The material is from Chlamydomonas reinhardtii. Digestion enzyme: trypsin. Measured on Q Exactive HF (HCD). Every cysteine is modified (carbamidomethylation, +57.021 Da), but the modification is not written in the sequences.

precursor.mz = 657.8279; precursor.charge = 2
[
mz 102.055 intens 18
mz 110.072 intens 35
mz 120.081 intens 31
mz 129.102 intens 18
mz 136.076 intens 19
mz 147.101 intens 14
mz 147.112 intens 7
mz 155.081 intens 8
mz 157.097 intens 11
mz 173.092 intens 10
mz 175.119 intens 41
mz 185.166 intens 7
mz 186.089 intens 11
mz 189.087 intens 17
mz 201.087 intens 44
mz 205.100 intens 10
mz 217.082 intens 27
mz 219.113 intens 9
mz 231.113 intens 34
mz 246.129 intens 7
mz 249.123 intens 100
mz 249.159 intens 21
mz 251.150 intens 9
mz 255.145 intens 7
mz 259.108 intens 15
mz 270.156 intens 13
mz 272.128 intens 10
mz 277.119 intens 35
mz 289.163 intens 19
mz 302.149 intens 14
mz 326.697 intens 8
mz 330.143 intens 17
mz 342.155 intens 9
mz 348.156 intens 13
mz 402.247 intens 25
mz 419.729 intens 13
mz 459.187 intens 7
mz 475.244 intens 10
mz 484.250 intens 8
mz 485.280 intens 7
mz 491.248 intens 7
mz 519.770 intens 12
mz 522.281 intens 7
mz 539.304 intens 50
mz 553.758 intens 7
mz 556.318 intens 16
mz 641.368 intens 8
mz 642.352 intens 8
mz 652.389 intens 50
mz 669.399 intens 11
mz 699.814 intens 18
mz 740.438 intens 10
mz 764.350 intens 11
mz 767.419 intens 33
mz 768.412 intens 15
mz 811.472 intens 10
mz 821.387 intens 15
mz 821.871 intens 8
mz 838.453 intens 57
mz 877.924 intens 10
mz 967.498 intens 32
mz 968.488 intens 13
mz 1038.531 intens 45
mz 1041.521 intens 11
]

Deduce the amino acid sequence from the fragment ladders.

The precursor is at m/z 657.8279, its charge is 2+, and its neutral mass is 1313.641 Da.

Series: y; read from: C-terminus; start: water plus a proton (19.018):
y1 175.119: +156.101 = R
y2 289.163: +114.044 = N
y3 402.247: +113.084 = L/I
y4 539.304: +137.057 = H
y5 652.389: +113.085 = L/I
y6 767.419: +115.030 = D
y7 838.453: +71.034 = A
y8 967.498: +129.045 = E
y9 1038.531: +71.033 = A
Step from the last y ion to MH+: 276.12 = maybe E + F; order not shown

From the N-terminus, the b series, with one proton (1.007) as its origin:
b2 277.119: +276.112 = maybe E + F; order not shown
b3 348.156: +71.037 = A

These singly charged ions give only part of the sequence: [276.112 Da]AEADLHLNR. Read L as L or I.

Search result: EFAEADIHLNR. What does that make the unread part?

Gap 276.112 -> EF (276.111)
The whole peptide comes to 1313.636 Da, against 1313.641 measured.

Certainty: near certain, 99%
Matched peaks:
a1: 102.055
immonium H: 110.072
immonium F: 120.081
AE-CO internal: 173.092
y1: 175.119
AE internal: 201.087
FA internal: 219.113
a2: 249.123
IH internal: 251.150
b2-H2O: 259.108
b2: 277.119
y2: 289.163
y5++: 326.697
b3-H2O: 330.143
b3: 348.156
y3: 402.247
y7++: 419.729
b4-H2O: 459.187
y8-H2O++: 475.244
y8++: 484.250
y9++: 519.770
y4-NH3: 522.281
y4: 539.304
y5: 652.389
y6: 767.419
y7: 838.453
y8: 967.498
y9: 1038.531